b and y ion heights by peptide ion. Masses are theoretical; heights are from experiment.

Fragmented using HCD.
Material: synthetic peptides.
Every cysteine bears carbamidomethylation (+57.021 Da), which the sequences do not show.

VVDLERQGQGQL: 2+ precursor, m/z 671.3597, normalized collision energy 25
132.102 40 y1
199.144 959 b2
260.160 170 y2
314.171 709 b3
317.182 380 y3
427.255 170 b4
445.241 90 y4
449.243 20 b8^2
458.236 20 y8^2
502.262 160 y5
513.272 200 b9^2
514.778 70 y9^2
541.783 250 b10^2
556.298 300 b5
572.291 160 y10^2
605.812 819 b11^2
621.826 110 y11^2
630.321 170 y6
712.399 340 b6
786.422 370 y7
840.457 350 b7
897.479 230 b8
915.464 360 y8
1025.537 659 b9
1028.548 190 y9
1082.559 280 b10
1143.575 999 y10
1210.617 60 b11
1242.644 40 y11

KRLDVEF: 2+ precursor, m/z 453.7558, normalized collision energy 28
166.086 809 y1
257.161 100 b4^2
285.203 30 b2
295.129 40 y2
306.695 90 b5^2
371.216 450 b6^2
398.287 20 b3
513.314 490 b4
612.383 450 b5
741.425 999 b6
778.409 30 y6

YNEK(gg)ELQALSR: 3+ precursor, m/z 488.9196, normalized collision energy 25
175.119 30 y1
188.121 20 y3^2
223.640 20 y4^2
262.151 190 y2
278.114 170 b2
287.669 50 y5^2
325.151 20 b4^2
344.211 50 y6^2
375.235 340 y3
389.672 50 b5^2
407.156 60 b3
446.214 100 b6^2
446.272 999 y4
510.243 80 b7^2
529.801 100 y8^2
545.762 30 b8^2
574.331 609 y5
594.323 110 y9^2
649.294 40 b4
651.344 140 y10^2
687.415 100 y6
778.337 220 b5
816.457 60 y7
891.421 100 b6
1019.479 10 b7

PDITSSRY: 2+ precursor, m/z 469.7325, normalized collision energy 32
182.081 20 y1
213.087 999 b2
326.171 90 b3
338.182 10 y2
379.196 20 b7^2
425.214 50 y3
427.219 20 b4
512.246 310 y4
613.294 799 y5
726.378 659 y6
841.405 819 y7

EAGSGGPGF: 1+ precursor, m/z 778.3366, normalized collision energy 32
166.086 30 y1
223.108 30 y2
320.160 999 y3
377.182 260 y4
434.203 90 y5
459.183 50 b6
521.235 50 y6
578.257 80 y7
613.258 50 b8

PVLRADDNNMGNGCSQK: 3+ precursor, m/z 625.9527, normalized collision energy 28
147.113 80 y1
197.128 80 b2
275.171 10 y2
326.692 10 b6^2
362.203 60 y3
375.664 10 y7^2
384.206 60 b7^2
441.227 120 b8^2
466.314 10 b4
498.249 549 b9^2
522.234 40 y4
563.769 50 b10^2
579.255 220 y5
592.280 30 b11^2
649.301 20 b12^2
677.812 10 b13^2
693.298 180 y6
750.320 999 y7
767.405 100 b7
840.365 200 y15^2
889.899 70 y16^2
995.490 420 b9
1126.531 40 b10

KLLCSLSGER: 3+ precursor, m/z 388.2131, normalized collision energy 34
175.119 500 y1
181.095 10 y3^2
224.611 30 y4^2
242.186 40 b2
258.154 20 b4^2
304.162 50 y2
355.270 90 b3
361.183 250 y3
448.215 999 y4
515.301 70 b4
561.299 80 y5
602.333 120 b5
648.331 40 y6

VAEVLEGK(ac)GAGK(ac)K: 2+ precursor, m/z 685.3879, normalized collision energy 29
171.113 460 b2
300.155 999 b3
399.224 290 b4
486.280 80 y9^2
512.308 90 b5
535.814 30 y10^2
600.335 10 y11^2
641.350 50 b6
672.404 120 y6
698.372 30 b7
729.425 779 y7
858.468 739 y8
971.552 939 y9
1070.620 280 y10
1199.663 140 y11
1270.700 10 y12

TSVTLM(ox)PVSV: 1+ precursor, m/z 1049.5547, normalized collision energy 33
205.118 140 y2
288.155 200 b3
389.203 300 b4
401.239 999 y4
502.287 190 b5
548.275 370 y5
649.323 200 b6

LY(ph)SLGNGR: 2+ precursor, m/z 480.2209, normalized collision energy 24
175.119 40 y1
232.140 60 y2
346.183 60 y3
357.121 609 b2
403.205 460 y4
444.153 240 b3
516.289 190 y5
557.237 50 b4
603.321 999 y6
728.302 10 b6
846.351 430 y7

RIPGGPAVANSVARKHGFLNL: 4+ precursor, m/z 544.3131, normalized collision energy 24
132.102 294 y1
241.148 29 b5^2
246.145 29 y2
270.192 29 b2
289.674 500 b6^2
325.193 294 b7^2
374.727 294 b8^2
410.245 118 b9^2
424.267 88 b4
476.269 59 y13^3
481.288 999 b5
506.297 59 y4
509.291 59 y14^3
537.978 88 b16^3
565.321 441 y16^3
577.843 29 y10^2
584.329 29 y17^3
621.359 118 y11^2
643.703 88 b19^3
649.378 588 b7
678.381 500 y12^2
681.717 323 b20^3
713.899 911 y13^2
748.446 59 b8
763.434 735 y14^2
798.952 323 y15^2
847.478 29 y16^2